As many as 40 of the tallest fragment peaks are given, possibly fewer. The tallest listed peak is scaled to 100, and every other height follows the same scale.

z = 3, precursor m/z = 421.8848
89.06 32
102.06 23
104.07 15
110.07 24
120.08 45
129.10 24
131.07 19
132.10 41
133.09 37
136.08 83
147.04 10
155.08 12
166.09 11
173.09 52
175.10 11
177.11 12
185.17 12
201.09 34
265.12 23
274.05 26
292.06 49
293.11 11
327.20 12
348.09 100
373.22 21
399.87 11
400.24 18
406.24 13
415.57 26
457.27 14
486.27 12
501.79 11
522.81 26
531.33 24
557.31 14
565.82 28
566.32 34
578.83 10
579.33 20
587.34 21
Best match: YEVIM(ox)KSQHL
Chance of being right: 60%
Observed mass: 1262.633 Da
Peaks accounted for: 102.06 imm(E) | 110.07 imm(H) | 132.10 y1 | 136.08 imm(Y) | 265.12 a2 | 293.11 b2 | 486.27 y8++

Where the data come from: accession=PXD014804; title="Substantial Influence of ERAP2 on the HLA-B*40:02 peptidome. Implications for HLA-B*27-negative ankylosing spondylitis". Species: Homo sapiens. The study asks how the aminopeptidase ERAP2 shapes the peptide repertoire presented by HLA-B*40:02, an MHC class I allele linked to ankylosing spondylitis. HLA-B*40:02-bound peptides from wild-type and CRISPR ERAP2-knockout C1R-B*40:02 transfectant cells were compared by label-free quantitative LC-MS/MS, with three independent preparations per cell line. Conditions of this sample: strain: HMy2.C1R transfected with HLA-B*40:02; material: B lymphoblastoid cells; extract: HLA class I-bound peptides (W6/32 immunoaffinity, acid elution). Was there a digestion step? No, the peptides were measured without protease treatment. Which instrument and fragmentation? Q Exactive and HCD.